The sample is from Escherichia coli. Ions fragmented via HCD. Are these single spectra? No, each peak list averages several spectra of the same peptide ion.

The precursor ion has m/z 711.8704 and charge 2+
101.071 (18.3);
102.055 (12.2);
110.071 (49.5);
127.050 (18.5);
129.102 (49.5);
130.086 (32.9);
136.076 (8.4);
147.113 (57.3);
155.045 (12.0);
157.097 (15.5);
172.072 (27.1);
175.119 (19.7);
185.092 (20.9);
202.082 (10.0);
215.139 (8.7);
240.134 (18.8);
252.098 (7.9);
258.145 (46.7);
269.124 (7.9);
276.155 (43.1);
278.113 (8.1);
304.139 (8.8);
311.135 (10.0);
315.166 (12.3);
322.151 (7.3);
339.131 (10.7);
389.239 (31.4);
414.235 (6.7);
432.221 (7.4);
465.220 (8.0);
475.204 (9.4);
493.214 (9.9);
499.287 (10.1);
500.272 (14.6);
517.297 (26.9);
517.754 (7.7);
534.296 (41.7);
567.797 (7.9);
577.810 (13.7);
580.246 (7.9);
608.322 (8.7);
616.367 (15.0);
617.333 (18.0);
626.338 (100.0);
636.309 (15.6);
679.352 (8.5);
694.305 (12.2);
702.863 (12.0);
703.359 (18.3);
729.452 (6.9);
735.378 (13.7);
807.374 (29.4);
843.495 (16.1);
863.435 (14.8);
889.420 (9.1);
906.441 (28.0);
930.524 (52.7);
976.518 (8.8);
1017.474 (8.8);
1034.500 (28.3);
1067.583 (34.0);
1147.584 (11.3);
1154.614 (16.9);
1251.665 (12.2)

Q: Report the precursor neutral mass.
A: The neutral mass is 1421.726 Da, from (m/z − 1.00728) × 2.

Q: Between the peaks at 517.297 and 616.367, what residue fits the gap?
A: Observed difference: 99.070. Matching residue: valine (V). Residue mass: 99.068.

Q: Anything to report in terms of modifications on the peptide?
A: No modification to report.

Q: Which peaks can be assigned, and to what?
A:
| m/z | ion |
|---|---|
| 147.113 | y1 |
| 276.155 | y2 |
| 389.239 | y3 |
| 517.297 | y4 |
| 616.367 | y5 |
| 729.452 | y6 |
| 843.495 | y7 |
| 930.524 | y8 |
| 1067.583 | y9 |
| 534.296 | y9++ |
| 1154.614 | y10 |
| 577.810 | y10++ |
| 1251.665 | y11 |
| 626.338 | y11++ |
| 172.072 | b2 |
| 269.124 | b3 |
| 493.214 | b5 |
| 580.246 | b6 |
| 807.374 | b8 |
| 906.441 | b9 |
| 1034.500 | b10 |
| 517.754 | b10++ |
| 1147.584 | b11 |
| 129.102 | y1-H2O |
| 130.086 | y1-NH3 |
| 258.145 | y2-H2O |
| 499.287 | y4-H2O |
| 500.272 | y4-NH3 |
| 617.333 | y11-H2O++ |
| 155.045 | b2-NH3 |
| 252.098 | b3-NH3 |
| 339.131 | b4-NH3 |
| 475.204 | b5-H2O |
| 889.420 | b9-NH3 |
| 1017.474 | b10-NH3 |
| 465.220 | a5 |
| 702.863 | precursor-H2O++ |
| 703.359 | precursor-NH3++ |
| 157.097 | int. PS-CO |
| 185.092 | int. PS |
| 202.082 | int. SN |
| 304.139 | int. PSH-H2O |
| 315.166 | int. SNL |
| 322.151 | int. PSH |
| 414.235 | int. SNLV |
| 636.309 | int. PSHSNL |
| 101.071 | imm(Q) |
| 102.055 | imm(E) |
| 110.071 | imm(H) |

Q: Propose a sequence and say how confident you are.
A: GNPSHSNLVQIEK (0.99)

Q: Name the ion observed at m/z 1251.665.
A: The annotation at m/z 1251.665 is y11, which stands for the last 11 residues (PSHSNLVQIEK), charge 1+.